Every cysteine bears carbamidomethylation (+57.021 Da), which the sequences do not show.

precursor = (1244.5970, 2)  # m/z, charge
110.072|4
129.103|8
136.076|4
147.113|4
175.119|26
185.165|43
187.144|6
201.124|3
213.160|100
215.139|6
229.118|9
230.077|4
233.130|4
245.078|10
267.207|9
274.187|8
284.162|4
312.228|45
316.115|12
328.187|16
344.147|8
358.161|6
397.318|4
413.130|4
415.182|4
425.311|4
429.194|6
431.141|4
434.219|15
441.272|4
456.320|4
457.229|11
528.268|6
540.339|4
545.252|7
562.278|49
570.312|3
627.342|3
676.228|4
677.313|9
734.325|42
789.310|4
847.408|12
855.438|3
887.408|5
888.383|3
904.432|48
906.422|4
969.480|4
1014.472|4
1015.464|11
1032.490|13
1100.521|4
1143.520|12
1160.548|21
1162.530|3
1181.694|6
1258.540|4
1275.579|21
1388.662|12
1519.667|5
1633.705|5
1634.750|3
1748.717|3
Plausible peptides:
1) VLVIDEADNMLDQQGLGDQCVR, probability 99%
Elemental formula: C102H170N30O38S2; Calculated monoisotopic mass: 2487.1734 Da; Error: +2.4 ppm; Cleavages seen: 17 of 21; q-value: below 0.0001; Organism: Neurospora crassa; Order not fixed by the main ion series: V1-L2, E6-D8, G17-D18
Peak annotations:
* 213.160 = b2
* 562.278 = y4
* 904.432 = y8
* 312.228 = b3
* 185.165 = a2
* 734.325 = y6
* 175.119 = y1
* 1275.579 = y11
* 1160.548 = y10
* 328.187 = int. VID
* 434.219 = y3
* 1032.490 = y9
* 1388.662 = y12
* 1143.520 = y10-NH3
* 316.115 = int. DEA
* 847.408 = y7
* 1015.464 = y9-NH3
* 457.229 = int. VIDE
* 245.078 = int. DE
* 229.118 = int. ID
* 274.187 = y2
* 545.252 = y4-NH3
* 358.161 = int. IDE
* 887.408 = y8-NH3
* 1100.521 = b10
* 441.272 = int. LVID
* 1258.540 = y11-NH3
* 397.318 = a4
* 425.311 = b4
* 540.339 = b5
* 431.141 = int. DEAD
* 230.077 = int. DN
* 969.480 = b9
* 1014.472 = y9-H2O
* 855.438 = b8
* 201.124 = int. ID-CO

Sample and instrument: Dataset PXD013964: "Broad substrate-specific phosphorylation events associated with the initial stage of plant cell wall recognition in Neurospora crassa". Derived from Neurospora crassa. Sample details: strain: FGSC 2489; genotype: wild type; medium: Vogel's salts, pre-grown on 2% sucrose; treatment: D-galacturonic acid + L-rhamnose; dose: 1 mM each; time: 2 minute. Protease: trypsin. Instrument used: Q Exactive.